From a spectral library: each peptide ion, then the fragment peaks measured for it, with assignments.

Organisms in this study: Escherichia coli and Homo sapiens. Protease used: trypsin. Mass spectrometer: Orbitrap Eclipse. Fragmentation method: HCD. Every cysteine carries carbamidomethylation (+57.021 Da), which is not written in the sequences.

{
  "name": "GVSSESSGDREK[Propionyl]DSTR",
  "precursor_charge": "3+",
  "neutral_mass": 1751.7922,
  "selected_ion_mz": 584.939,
  "mz": [110.071, 129.102, 130.086, 147.076, 147.112, 157.061, 157.097, 159.076, 175.071, 175.119, 181.552, 182.129, 183.113, 187.071, 189.087, 199.071, 200.139, 207.113, 209.103, 210.124, 217.082, 226.119, 226.155, 234.145, 235.108, 244.129, 244.166, 273.134, 284.186, 286.104, 286.140, 301.129, 320.171, 321.176, 346.186, 347.183, 348.167, 350.147, 355.209, 358.161, 363.199, 365.193, 368.156, 402.708, 407.189, 411.177, 439.194, 443.687, 453.730, 454.303, 462.233, 471.238, 474.249, 478.226, 484.242, 491.282, 497.895, 528.738, 531.761, 559.264, 560.272, 566.792, 567.288, 575.797, 576.293, 578.938, 579.607, 592.331, 603.789, 647.306, 662.348, 691.364, 702.822, 707.357, 711.827, 715.316, 728.369, 740.428, 746.338, 749.305, 755.343, 760.330, 780.850, 781.346, 783.856, 786.401, 789.853, 798.859, 804.410, 851.465, 868.489, 897.460, 907.446, 923.460, 925.454, 931.412, 941.468, 1031.552, 1102.515, 1234.515],
  "h": [22, 65, 4, 3, 9, 4, 17, 2, 5, 9, 7, 4, 2, 4, 2, 2, 6, 5, 2, 6, 2, 2, 5, 5, 2, 4, 23, 9, 2, 4, 3, 11, 4, 5, 7, 11, 10, 3, 9, 3, 20, 16, 8, 2, 2, 3, 7, 4, 2, 5, 3, 14, 8, 4, 3, 2, 2, 2, 2, 2, 9, 3, 5, 32, 52, 4, 3, 8, 10, 48, 4, 7, 4, 7, 27, 12, 3, 2, 4, 3, 26, 3, 4, 5, 2, 3, 10, 100, 44, 3, 7, 3, 2, 2, 9, 2, 6, 6, 3, 8],
  "ann": ["", "a2", "", "internal-SS-CO", "", "internal-SS-H2O", "b2", "", "internal-SS", "y1", "", "", "", "", "internal-ST", "internal-SE-H2O", "", "", "", "", "internal-SE", "b3-H2O", "", "", "", "b3", "", "", "", "", "", "", "", "", "", "", "", "", "", "", "y3", "", "", "", "", "", "", "", "", "", "", "", "y7(2+)", "y4", "", "", "", "", "y8(2+)", "", "y9(2+)", "", "", "", "", "prec-H2O(3+)", "", "", "y10(2+)", "y11(2+)", "y5", "", "y12-H2O(2+)", "", "y12(2+)", "", "", "", "y13-H2O(2+)", "", "y13(2+)", "", "b15-H2O(2+)", "b15-H2O(2+) iso1", "", "", "b15(2+)", "y14(2+)", "", "", "", "", "", "", "", "", "", "", "y9-NH3", ""]
}
Probability: 0.90

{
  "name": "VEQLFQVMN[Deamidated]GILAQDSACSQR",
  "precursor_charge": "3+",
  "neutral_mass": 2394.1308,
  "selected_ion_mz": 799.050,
  "mz": [110.071, 120.080, 129.102, 136.075, 140.106, 147.112, 157.133, 169.133, 173.128, 175.118, 181.552, 185.128, 185.164, 187.144, 197.128, 199.180, 200.102, 200.139, 201.123, 213.086, 227.175, 228.134, 229.118, 242.149, 244.092, 244.165, 254.149, 258.108, 258.144, 259.092, 276.134, 282.181, 286.139, 303.177, 304.095, 313.187, 315.130, 326.171, 345.159, 353.181, 357.176, 371.192, 375.202, 389.185, 389.218, 390.209, 399.223, 417.180, 442.266, 455.215, 467.196, 470.260, 476.201, 488.288, 500.250, 518.260, 550.240, 568.263, 599.319, 617.328, 621.276, 633.852, 674.319, 697.873, 698.375, 708.309, 728.359, 745.387, 773.389, 776.347, 779.365, 823.335, 827.430, 844.456, 899.565, 933.385, 934.370, 951.394, 975.495, 1004.476, 1005.407, 1022.430, 1030.516, 1032.516, 1043.456, 1090.543, 1094.558, 1114.565, 1118.494, 1128.532, 1135.516, 1144.609, 1147.547, 1179.581, 1260.628, 1266.693, 1305.617, 1369.615, 1420.649, 1551.684],
  "h": [6, 19, 12, 12, 25, 6, 7, 15, 9, 21, 23, 8, 9, 6, 10, 6, 10, 13, 18, 9, 8, 14, 14, 9, 8, 9, 5, 9, 8, 14, 14, 6, 9, 5, 7, 8, 7, 12, 5, 6, 40, 6, 7, 10, 11, 19, 8, 5, 7, 6, 17, 21, 7, 7, 10, 5, 34, 5, 7, 16, 28, 13, 8, 8, 44, 69, 5, 23, 5, 10, 6, 94, 5, 27, 6, 7, 15, 88, 14, 14, 11, 100, 6, 6, 20, 5, 10, 7, 7, 8, 51, 9, 21, 5, 17, 10, 7, 8, 16, 8],
  "ann": ["", "imm F", "", "", "", "", "internal-LA-CO", "", "", "y1", "", "internal-LA", "", "", "", "internal-IL-CO", "internal-AQ", "internal-QV-CO", "a2", "", "internal-IL", "internal-QV", "b2", "internal-QL", "internal-QD", "", "", "internal-EQ", "", "", "internal-FQ", "", "internal-N[Deamidated]GI", "y2", "internal-MN[Deamidated]G", "internal-LAQ", "internal-AQD", "", "", "internal-EQL-H2O", "b3", "internal-EQL", "internal-FQV", "", "internal-QLF", "y3", "internal-N[Deamidated]GIL", "internal-MN[Deamidated]GI", "a4", "", "y8-H2O(2+)", "b4", "y8(2+)", "internal-LFQV", "", "internal-EQLF", "y4", "y10(2+)", "b5-H2O", "b5", "y5", "", "", "", "", "y6", "b6-NH3", "b6", "", "y14(2+)", "", "y7", "b7-NH3", "b7", "", "y8-H2O", "y8-NH3", "y8", "b8", "", "y9-NH3", "y9", "", "", "", "", "", "", "y10-NH3", "", "y10", "", "b10", "", "b11", "", "y12", "", "y13", "y14"]
}
Probability: 0.99